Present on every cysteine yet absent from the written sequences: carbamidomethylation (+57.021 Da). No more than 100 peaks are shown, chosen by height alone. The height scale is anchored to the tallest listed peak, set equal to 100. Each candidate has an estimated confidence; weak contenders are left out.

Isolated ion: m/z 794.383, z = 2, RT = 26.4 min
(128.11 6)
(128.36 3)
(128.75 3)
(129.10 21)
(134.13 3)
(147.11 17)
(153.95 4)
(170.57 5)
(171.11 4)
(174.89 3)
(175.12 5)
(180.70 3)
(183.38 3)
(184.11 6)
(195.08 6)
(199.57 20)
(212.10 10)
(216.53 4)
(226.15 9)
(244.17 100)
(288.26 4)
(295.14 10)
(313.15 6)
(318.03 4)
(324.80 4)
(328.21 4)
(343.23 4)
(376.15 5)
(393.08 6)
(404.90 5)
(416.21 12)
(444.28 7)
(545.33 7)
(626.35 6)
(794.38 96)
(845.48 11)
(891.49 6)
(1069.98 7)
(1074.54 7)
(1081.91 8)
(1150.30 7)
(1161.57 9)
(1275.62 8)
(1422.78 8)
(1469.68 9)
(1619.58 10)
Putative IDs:
- NPTNSDNSNVTTVPK | near certain, 99%
Share of listed intensity explained: 69%
Backbone bonds with an ion: 10 of 14
Species: Schistosoma mansoni
Observed mass: 1586.751 Da
Ion assignments: y1 = 147.11 | y2 = 244.17 | y3 = 343.23 | y4 = 444.28 | y5 = 545.33 | y8 = 845.48 | y10 = 1074.54 | y11 = 1161.57 | y12 = 1275.62 | b2 = 212.10 | b3 = 313.15 | y1-H2O = 129.10 | y2-H2O = 226.15 | b2-NH3 = 195.08 | b3-H2O = 295.14 | a2 = 184.11 | parent 2+ = 794.38 | internal NVTT = 416.21

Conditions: Material from Schistosoma mansoni was analysed. Recorded for this sample: material: esophageal fragment of adult worm; time: adult, 45 days after mouse infection. The sample was digested using trypsin. Source instrument: Q Exactive HF.